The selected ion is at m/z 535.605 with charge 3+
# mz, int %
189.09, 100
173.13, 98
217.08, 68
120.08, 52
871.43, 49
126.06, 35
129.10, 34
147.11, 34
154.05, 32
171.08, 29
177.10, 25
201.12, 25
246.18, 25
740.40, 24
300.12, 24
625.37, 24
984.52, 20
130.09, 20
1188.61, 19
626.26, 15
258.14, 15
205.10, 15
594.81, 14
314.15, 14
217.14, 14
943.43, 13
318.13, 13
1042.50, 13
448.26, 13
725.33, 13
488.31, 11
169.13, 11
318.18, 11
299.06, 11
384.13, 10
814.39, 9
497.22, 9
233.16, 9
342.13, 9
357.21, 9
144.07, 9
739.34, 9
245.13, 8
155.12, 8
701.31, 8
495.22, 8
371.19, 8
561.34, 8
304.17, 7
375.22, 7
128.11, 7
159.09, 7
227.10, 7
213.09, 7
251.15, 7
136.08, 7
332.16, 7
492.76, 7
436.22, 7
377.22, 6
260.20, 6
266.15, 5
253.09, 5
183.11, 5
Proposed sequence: SETVGFIMDHLEVK
Certainty: 0.99
Other candidates: n/a
Chemical formula: C71H113N17O23S
Calculated mass: 1603.7916 Da
Explained intensity: 71%
Bond coverage: 11 of 13
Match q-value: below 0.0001
Source protein: Medium-chain acyl-CoA ligase ACSF2, mitochondrial (acsf2, A0A8C4DG55)
Neutral mass: 1603.793 Da
Peak assignments: y1 at 147.11, y2 at 246.18, y3 at 375.22, y4 at 488.31, y5 at 625.37, y6 at 740.40, y7 at 871.43, y7^2 at 436.22, y8 at 984.52, y8^2 at 492.76, y10 at 1188.61, y10^2 at 594.81, b2 at 217.08, b3 at 318.13, y1-H2O at 129.10, y1-NH3 at 130.09, y3-H2O at 357.21, b3-H2O at 300.12, a2 at 189.09, internal TV-CO at 173.13, internal GF-CO at 177.10, internal TV-H2O at 183.11, internal TV at 201.12, internal GF at 205.10, internal IM-CO at 217.14, internal IM at 245.13, internal HL at 251.15, internal DH at 253.09, internal TVG at 258.14, internal VGF at 304.17, internal GFI at 318.18, internal MDH at 384.13, internal DHLE at 495.22, internal IMDH at 497.22, F immonium at 120.08

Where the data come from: Sample: Dicentrarchus labrax. Recorded for this sample: material: liver; time: 85 days of feeding. The sample was digested using trypsin. MS/MS acquired on Q Exactive.